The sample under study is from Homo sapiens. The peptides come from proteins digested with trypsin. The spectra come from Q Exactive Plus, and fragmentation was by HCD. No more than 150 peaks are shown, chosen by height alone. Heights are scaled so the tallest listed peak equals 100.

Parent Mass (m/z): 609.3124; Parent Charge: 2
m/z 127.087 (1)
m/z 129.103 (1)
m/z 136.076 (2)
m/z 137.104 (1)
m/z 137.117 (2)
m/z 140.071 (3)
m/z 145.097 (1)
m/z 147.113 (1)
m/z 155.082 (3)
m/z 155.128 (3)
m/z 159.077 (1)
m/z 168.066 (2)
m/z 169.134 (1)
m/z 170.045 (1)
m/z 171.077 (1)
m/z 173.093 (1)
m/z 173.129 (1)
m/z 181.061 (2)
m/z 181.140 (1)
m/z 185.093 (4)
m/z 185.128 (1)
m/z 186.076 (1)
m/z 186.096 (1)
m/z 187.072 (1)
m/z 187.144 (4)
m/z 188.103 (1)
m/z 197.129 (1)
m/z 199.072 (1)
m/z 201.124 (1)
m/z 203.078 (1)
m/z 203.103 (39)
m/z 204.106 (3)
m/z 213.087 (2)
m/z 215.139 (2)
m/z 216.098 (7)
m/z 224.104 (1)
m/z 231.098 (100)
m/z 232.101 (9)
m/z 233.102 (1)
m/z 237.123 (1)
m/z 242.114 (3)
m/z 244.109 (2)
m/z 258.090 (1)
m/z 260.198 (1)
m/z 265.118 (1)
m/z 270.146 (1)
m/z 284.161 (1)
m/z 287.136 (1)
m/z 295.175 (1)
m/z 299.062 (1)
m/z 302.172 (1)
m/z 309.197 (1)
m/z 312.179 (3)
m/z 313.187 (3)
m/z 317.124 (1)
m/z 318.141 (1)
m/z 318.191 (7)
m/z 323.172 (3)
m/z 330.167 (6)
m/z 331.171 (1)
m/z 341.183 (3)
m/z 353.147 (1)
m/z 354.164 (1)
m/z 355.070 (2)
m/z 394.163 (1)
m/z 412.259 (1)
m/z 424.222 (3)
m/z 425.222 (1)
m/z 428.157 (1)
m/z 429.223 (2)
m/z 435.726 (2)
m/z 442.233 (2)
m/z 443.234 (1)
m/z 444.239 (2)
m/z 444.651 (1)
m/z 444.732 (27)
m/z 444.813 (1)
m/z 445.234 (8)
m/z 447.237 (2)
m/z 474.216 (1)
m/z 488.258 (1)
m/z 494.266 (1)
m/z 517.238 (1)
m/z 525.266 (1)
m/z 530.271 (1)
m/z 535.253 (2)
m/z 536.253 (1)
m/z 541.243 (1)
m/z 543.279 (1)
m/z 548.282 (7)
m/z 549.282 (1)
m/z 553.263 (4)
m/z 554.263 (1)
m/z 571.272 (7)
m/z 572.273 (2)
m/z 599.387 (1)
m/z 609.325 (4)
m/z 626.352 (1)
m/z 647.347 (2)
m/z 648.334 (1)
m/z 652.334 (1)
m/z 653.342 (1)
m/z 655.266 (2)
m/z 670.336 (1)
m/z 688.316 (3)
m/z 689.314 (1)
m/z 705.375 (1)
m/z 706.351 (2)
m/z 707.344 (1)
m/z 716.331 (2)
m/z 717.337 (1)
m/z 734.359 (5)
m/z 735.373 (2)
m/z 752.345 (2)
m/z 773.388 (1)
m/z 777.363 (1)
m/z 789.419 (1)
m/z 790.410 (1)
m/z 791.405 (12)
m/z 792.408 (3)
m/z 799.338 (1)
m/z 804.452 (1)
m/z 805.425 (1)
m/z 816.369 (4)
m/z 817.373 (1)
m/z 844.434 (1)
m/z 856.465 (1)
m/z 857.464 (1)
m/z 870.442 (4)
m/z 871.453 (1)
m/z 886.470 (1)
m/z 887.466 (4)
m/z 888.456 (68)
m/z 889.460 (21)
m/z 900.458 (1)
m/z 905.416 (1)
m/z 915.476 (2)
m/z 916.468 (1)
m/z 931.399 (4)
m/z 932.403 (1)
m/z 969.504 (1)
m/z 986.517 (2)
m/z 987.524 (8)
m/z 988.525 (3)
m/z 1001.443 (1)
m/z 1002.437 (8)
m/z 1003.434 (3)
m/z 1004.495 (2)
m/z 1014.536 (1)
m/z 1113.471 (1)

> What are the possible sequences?
TEVPGSVTEYK(+8.01)
Reliability: firm, 99%

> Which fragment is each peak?
231.098 -> b2; 888.456 -> y8; 203.103 -> a2; 444.732 -> y8²⁺; 889.460 -> y8 M+1; 791.405 -> y7; 232.101 -> b2 M+1; 445.234 -> y8²⁺ M+1; 987.524 -> y9; 548.282 -> y4; 571.272 -> b6; 318.191 -> y2; 330.167 -> b3; 553.263 -> b6-H2O; 870.442 -> y8-H2O; 341.183 -> internal VPGS; 155.128 -> y1; 988.525 -> y9 M+1; 242.114 -> internal PGS; 792.408 -> y7 M+1; 155.082 -> internal PG; 204.106 -> a2 M+1; 136.076 -> immonium Y; 137.117 -> y1-H2O; 442.233 -> internal PGSVT; 572.273 -> b6 M+1; 447.237 -> y3; 213.087 -> b2-H2O; 435.726 -> y8-H2O²⁺; 647.347 -> y5; 429.223 -> y3-H2O; 494.266 -> y9²⁺; 224.104 -> internal PGS-H2O; 543.279 -> a6; 871.453 -> y8-H2O M+1; 549.282 -> y4 M+1; 127.087 -> internal PG-CO; 233.102 -> b2 M+2; 169.134 -> internal VP-CO; 201.124 -> internal VT; 773.388 -> y7-H2O; 670.336 -> b7; 652.334 -> b7-H2O; 197.129 -> internal VP; 554.263 -> b6-H2O M+1; 331.171 -> b3 M+1; 653.342 -> b7-H2O M+1; 394.163 -> internal TEY; 302.172 -> a3; 443.234 -> internal PGSVT M+1; 173.129 -> internal VT-CO; 530.271 -> y4-H2O

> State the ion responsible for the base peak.
That's b2 at m/z 231.098, in other words the first 2 residues (TE), charge 1+.

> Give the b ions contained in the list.
b2, b3, b6 and b7.